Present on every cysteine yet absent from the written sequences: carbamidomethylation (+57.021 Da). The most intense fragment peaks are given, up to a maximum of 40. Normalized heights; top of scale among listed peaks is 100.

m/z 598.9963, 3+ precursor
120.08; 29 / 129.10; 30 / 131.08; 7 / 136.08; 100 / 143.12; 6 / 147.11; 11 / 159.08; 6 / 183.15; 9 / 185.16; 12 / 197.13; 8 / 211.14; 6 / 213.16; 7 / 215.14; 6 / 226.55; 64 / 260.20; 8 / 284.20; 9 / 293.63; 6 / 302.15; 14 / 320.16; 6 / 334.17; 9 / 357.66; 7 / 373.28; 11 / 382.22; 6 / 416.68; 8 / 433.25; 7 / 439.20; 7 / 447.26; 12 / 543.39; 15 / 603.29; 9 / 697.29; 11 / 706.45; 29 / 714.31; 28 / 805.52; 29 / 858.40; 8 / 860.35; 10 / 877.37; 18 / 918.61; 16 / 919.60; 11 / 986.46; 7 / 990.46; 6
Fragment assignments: y1-18 129.10, Y immonium 136.08, y1 147.11, internal-IV-28 185.16, internal-IV 213.16, y2 260.20, internal-GIL 284.20, b5^2 293.63, internal-VYG 320.16, internal-YGI 334.17, b6^2 357.66, y3 373.28, internal-IVYG 433.25, b7^2 439.20, internal-YGIL 447.26, y5 543.39, b6-17 697.29, y6 706.45, b6 714.31, y7 805.52, b7-17 860.35, b7 877.37, y8 918.61, b8 990.46
Best hit: KNDNNQYIVYGILLK (0.99)
Elemental formula: C82H131N21O24 | Calculated mass: 1793.9676 Da | Explained intensity: 66% | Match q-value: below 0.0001 | Protein: CRISPR-associated protein, Cmr1 family (Ferpe_1537, H9UDL2) | Precursor neutral mass: 1793.967 Da

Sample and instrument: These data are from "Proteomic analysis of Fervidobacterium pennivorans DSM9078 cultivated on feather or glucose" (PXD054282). Species: Fervidobacterium pennivorans DSM 9078. Recorded for this sample: strain: DSM 9078; genome: CP003260. The enzyme used for digestion was trypsin. Spectra were acquired on Orbitrap Exploris 480.